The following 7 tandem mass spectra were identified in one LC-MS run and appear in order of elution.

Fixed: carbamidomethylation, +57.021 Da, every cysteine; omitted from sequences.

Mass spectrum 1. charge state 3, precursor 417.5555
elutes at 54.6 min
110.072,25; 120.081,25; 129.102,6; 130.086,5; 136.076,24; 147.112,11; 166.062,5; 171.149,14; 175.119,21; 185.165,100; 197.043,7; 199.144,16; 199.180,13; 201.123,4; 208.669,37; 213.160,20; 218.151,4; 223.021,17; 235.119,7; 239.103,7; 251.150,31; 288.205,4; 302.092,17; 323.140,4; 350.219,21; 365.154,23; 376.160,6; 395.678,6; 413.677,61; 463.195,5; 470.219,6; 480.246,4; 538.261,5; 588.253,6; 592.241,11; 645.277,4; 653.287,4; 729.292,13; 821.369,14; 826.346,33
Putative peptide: LVVLPHESHGY
ID confidence: almost certain, 99%
Ion assignments: {"H immonium": 110.07, "Y immonium": 136.08, "internal VV-CO": 171.15, "a2": 185.17, "internal VV": 199.14, "b2": 213.16, "internal PH": 235.12, "y2": 239.10, "y6++": 365.15, "y3": 376.16, "y7++": 413.68, "y4": 463.20, "y8++": 470.22, "internal PHESH": 588.25, "y5": 592.24, "internal PHESHG": 645.28, "y6": 729.29, "y7": 826.35}

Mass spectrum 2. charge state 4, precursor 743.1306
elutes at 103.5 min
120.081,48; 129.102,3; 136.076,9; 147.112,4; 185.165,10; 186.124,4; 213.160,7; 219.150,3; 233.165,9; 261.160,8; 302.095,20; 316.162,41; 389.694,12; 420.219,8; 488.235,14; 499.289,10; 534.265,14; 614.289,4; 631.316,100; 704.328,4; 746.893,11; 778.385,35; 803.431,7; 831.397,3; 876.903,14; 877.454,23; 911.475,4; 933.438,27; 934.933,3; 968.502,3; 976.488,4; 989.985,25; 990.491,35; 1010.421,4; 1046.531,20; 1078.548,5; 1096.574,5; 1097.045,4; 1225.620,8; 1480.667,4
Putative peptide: GKAELPEIEFEHPDCLLLVFPNGTSR at M+1
ID confidence: highly likely, 90%
Ion assignments: {"b3-H2O++": 120.08, "internal LV-CO": 185.17, "b2": 186.12, "internal LV": 213.16, "y6++": 316.16, "y7++": 389.69, "y4": 420.22, "b5": 499.29, "y5": 534.27, "y6-NH3": 614.29, "y6": 631.32, "y7": 778.39, "b15++": 876.90, "y8": 877.45, "b16++": 933.44, "b17++": 989.99, "b17++ 13C": 990.49, "b18++": 1046.53, "b10-H2O": 1096.57, "b11-H2O": 1225.62}

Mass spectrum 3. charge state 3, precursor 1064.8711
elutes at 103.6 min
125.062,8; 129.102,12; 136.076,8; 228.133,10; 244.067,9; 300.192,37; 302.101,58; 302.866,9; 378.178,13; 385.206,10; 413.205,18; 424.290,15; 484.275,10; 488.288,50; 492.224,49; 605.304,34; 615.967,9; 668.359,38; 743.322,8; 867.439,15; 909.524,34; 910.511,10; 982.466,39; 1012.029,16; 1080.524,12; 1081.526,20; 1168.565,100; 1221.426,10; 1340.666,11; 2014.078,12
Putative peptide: KVIM(ox)PPGAVTLDDVDLDQVSVDYVINCAK at M+2
ID confidence: highly likely, 90%
Ion assignments: {"y1-H2O": 129.10, "Y immonium": 136.08, "internal QV": 228.13, "y3": 378.18, "b4-CH4SO": 424.29, "b4": 488.29, "y4": 492.22, "y5": 605.30, "b13-H2O++": 668.36, "y7": 867.44, "b9": 909.52, "y8": 982.47, "b19++": 1012.03, "y9": 1081.53, "y10": 1168.57}

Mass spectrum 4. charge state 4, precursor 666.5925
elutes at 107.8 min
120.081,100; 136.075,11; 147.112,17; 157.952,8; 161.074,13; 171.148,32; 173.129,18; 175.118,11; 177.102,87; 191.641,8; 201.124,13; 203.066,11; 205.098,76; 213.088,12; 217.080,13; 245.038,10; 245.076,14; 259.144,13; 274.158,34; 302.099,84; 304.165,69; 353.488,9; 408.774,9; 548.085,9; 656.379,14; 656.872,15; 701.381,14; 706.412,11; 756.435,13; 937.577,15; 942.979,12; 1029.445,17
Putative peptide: GFVVSDATDEETVCTLAELVHLKK at M+2
ID confidence: highly likely, 90%
Ion assignments: {"F immonium": 120.08, "y1": 147.11, "internal TV-CO": 173.13, "a2": 177.10, "internal TV": 201.12, "internal SD": 203.07, "b2": 205.10, "internal TD": 217.08, "internal DE": 245.08, "b3": 304.17, "y11++": 656.38, "y13++": 756.44, "y8": 937.58, "y16++": 942.98}

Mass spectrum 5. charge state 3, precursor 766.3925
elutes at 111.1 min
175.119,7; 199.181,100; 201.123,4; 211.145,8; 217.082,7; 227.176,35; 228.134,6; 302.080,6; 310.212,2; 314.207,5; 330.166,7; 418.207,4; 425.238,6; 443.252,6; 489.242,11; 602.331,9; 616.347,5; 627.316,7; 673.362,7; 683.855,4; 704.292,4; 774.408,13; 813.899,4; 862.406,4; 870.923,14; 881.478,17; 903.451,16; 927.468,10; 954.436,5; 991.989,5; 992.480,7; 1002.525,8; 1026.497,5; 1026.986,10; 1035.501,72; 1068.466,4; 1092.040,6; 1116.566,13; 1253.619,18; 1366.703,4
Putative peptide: IISELNMEIHNVETALANER at M+1
ID confidence: almost certain, 99%
Ion assignments: {"y1": 175.12, "a2": 199.18, "internal IS": 201.12, "internal SE": 217.08, "b2": 227.18, "internal LN": 228.13, "b3": 314.21, "internal ISE": 330.17, "y3": 418.21, "b4-H2O": 425.24, "b4": 443.25, "y4": 489.24, "y5": 602.33, "y11++": 627.32, "y6": 673.36, "y12++": 683.86, "y7": 774.41, "y14++": 813.90, "y15-NH3++": 862.41, "y15++": 870.92, "y8": 903.45, "y16++": 927.47, "y17++": 991.99, "y9": 1002.53, "y18-H2O++": 1026.50, "y18-NH3++": 1026.99, "y18++": 1035.50, "y19++": 1092.04, "y10": 1116.57, "y11": 1253.62, "y12": 1366.70}

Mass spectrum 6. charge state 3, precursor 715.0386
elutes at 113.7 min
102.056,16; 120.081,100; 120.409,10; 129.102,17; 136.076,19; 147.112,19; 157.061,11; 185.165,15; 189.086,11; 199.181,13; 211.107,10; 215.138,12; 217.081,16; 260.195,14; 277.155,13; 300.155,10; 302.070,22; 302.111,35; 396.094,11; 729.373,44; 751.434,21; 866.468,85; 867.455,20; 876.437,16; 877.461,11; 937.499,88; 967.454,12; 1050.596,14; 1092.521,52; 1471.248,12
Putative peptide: SDGKLEVFSELADTYNLLK at M+1
ID confidence: highly likely, 90%
Ion assignments: {"E immonium": 102.06, "F immonium": 120.08, "y1-H2O": 129.10, "Y immonium": 136.08, "y1": 147.11, "internal SE-CO": 189.09, "internal SE": 217.08, "y2": 260.20, "internal LAD": 300.16, "b7": 729.37, "y6": 751.43, "y7": 866.47, "b8": 876.44, "y8": 937.50, "y9": 1050.60, "b10": 1092.52}

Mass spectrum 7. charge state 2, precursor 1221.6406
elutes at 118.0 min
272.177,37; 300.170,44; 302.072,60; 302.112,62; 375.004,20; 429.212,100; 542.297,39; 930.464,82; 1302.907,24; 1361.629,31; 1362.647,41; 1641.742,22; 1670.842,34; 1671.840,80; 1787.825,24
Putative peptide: WLEILDPVITCGLPEACVVQK at M+2
ID confidence: highly likely, 90%
Ion assignments: {"a2": 272.18, "b2": 300.17, "b3": 429.21, "b4": 542.30, "y8": 930.46, "y12": 1361.63, "y15": 1670.84, "y15 13C": 1671.84}

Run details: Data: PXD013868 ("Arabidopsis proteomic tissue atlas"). The origin of the sample is Arabidopsis thaliana. Sample conditions: strain: Columbia-0; genotype: wild type. Digestion enzyme: trypsin. Setup: Q Exactive HF, HCD.